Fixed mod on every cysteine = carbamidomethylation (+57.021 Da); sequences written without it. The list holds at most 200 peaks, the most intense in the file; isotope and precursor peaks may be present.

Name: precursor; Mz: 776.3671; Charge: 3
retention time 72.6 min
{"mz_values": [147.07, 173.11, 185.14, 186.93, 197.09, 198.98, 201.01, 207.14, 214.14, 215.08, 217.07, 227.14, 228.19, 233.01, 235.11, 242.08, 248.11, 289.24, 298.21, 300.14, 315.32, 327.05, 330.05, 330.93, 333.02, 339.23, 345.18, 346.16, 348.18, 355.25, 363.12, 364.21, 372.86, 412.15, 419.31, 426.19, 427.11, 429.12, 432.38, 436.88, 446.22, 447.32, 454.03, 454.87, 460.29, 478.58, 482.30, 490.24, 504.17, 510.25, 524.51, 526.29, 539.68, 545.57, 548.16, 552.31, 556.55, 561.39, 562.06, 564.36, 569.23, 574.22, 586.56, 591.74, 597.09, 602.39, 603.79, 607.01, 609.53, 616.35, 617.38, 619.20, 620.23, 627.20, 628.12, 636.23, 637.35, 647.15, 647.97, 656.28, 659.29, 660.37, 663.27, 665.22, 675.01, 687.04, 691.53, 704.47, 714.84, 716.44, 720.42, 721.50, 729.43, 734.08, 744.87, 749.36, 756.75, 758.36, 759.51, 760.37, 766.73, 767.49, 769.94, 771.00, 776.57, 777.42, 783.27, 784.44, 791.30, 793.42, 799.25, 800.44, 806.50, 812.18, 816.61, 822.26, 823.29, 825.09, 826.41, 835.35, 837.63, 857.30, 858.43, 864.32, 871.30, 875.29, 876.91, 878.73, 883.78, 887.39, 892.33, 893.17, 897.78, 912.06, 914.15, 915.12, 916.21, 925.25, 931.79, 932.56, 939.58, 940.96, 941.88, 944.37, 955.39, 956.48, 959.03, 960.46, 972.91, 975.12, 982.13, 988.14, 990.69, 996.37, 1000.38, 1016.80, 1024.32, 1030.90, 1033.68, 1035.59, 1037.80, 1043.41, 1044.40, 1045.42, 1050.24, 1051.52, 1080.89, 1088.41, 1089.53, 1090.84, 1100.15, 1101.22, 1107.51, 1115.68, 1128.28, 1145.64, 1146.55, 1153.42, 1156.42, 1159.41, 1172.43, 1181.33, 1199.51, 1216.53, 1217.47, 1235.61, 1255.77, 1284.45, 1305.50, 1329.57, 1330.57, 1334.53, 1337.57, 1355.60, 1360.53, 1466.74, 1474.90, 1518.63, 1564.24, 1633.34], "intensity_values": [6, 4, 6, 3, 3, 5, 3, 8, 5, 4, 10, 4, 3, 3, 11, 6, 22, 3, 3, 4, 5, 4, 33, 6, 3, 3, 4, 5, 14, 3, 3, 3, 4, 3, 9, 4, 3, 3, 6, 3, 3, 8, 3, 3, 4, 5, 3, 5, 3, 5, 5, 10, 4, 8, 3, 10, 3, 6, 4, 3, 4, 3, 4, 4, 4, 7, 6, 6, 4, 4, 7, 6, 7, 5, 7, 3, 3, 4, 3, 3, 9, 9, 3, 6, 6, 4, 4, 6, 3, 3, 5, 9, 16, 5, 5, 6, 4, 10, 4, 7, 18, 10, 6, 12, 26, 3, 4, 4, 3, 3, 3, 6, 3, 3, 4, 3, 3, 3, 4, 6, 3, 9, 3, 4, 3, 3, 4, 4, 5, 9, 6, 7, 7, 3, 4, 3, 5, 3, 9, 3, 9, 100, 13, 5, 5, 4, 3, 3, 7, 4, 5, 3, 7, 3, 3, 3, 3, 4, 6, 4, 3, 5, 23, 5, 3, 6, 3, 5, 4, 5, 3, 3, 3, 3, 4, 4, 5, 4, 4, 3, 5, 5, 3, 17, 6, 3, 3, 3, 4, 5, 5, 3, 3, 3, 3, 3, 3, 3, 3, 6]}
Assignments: 147.07 y1+; 207.14 a2+; 217.07 b2-H2O+; 235.11 b2+; 248.11 y2+; 330.05 b6++ or b3-H2O+; 348.18 b3+; 363.12 y3+; 419.31 a4+; 447.32 b4+; 526.29 y4+; 659.29 b6+; 721.50 y20-H2O+++; 760.37 y6+; 857.30 b16-H2O++ or b16-NH3++; 940.96 y17++; 1088.41 y9+; 1216.53 y11+; 1217.47 y11+ M+1; 1329.57 y12+; 1466.74 y13+
Assignment: FSIVPDSN(deam)HIGAAQEYAYDTK
Certainty: 70%

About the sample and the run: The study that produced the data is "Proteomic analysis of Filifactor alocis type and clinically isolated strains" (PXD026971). Sampled organism(s): Filifactor alocis. The study compares the whole proteomes of a Filifactor alocis reference strain and nine clinical oral isolates by label-free quantification, in triplicate cultures per strain. Strains carrying the RTX toxin gene ftxA are compared with strains lacking it. The sample: material: cells; medium: fastidious anaerobe agar; time: 3 days; extract: tryptic digest (PreOmics iST). The sample was digested using trypsin. The measurements used Orbitrap Fusion as the mass spectrometer and HCD for fragmentation. MS2 resolution: low (0.5 m/z tolerance).